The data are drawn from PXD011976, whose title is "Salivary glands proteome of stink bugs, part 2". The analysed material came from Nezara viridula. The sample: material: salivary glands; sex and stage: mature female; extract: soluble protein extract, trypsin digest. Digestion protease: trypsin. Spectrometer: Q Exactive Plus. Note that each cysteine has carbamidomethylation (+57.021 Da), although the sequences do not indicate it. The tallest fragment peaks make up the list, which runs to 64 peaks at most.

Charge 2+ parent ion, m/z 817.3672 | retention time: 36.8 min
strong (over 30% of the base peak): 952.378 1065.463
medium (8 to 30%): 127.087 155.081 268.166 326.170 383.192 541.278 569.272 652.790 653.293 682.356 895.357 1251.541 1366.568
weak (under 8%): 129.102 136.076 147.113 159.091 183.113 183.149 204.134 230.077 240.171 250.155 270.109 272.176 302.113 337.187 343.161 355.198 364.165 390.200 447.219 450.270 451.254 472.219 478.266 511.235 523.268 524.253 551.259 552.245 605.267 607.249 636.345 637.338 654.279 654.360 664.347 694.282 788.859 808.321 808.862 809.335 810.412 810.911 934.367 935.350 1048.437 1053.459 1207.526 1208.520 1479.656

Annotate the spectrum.
127.087,a2
129.102,y1-H2O
147.113,y1
155.081,b2
159.091,immonium W
240.171,a3
250.155,b3-H2O
268.166,b3
302.113,int(DW)
326.170,int(PLD)
355.198,a4
383.192,b4
390.200,y3
447.219,y4
472.219,int(DWIG)
541.278,a5
551.259,b5-H2O
569.272,b5
607.249,y5
654.360,a6
664.347,b6-H2O
682.356,b6
694.282,y6
788.859,y14++
808.321,y7
895.357,y8
934.367,y9-H2O
935.350,y9-NH3
952.378,y9
1048.437,y10-NH3
1065.463,y10
1251.541,y11
1366.568,y12
1479.656,y13

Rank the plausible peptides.
GPLDWIGSNSCGNEK (prob. 99%)

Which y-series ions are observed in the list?
y1, y3, y4, y5, y6, y7, y8, y9, y10, y11, y12, y13 and y14.

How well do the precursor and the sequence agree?
Taking 817.3674 as the calculated m/z, the error equals -0.2 ppm.